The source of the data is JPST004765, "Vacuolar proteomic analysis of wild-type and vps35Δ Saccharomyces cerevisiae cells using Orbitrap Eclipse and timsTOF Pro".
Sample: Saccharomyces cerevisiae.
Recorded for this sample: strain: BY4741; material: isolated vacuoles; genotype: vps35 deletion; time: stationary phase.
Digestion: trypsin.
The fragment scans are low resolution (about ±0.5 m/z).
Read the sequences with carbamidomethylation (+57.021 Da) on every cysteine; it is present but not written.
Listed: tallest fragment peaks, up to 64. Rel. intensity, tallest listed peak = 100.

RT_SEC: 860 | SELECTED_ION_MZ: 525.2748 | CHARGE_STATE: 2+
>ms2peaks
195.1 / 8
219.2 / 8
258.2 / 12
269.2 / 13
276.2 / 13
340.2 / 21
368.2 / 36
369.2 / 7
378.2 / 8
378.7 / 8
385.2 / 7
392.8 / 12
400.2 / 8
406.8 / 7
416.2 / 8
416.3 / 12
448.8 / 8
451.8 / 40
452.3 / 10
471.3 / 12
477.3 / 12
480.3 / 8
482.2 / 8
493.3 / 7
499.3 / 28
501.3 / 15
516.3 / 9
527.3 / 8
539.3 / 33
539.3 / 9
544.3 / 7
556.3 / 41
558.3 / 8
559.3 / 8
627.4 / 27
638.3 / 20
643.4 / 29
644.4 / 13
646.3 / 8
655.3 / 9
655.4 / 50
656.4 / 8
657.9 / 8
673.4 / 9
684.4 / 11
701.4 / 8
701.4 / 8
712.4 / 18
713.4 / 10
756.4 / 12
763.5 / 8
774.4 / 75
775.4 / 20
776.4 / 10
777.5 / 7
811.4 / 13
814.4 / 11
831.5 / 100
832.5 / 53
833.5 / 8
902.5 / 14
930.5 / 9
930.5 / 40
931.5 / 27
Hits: {"FKPGNVMGVT": "secure, 99%"}
Modifications: none
Formula: C47H76N12O13S
Cleavages seen: 6 of 9
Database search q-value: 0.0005
From protein: Malate dehydrogenase, peroxisomal (MDH3, P32419)
Specificity: one end was not made by the enzyme
Identified fragments:
y2 219.2
y8 774.4
y9 902.5
y9++ 451.8
b5 544.3
b6 643.4
b8 831.5
b9 930.5
b5-NH3 527.3
b8-NH3 814.4
b2-H2O or y3-H2O 258.2
y3 or b2 276.2
b7-H2O or y8-H2O 756.4
b6 M+1 644.4
y8 M+1 775.4
b8 M+1 832.5
b9 M+1 931.5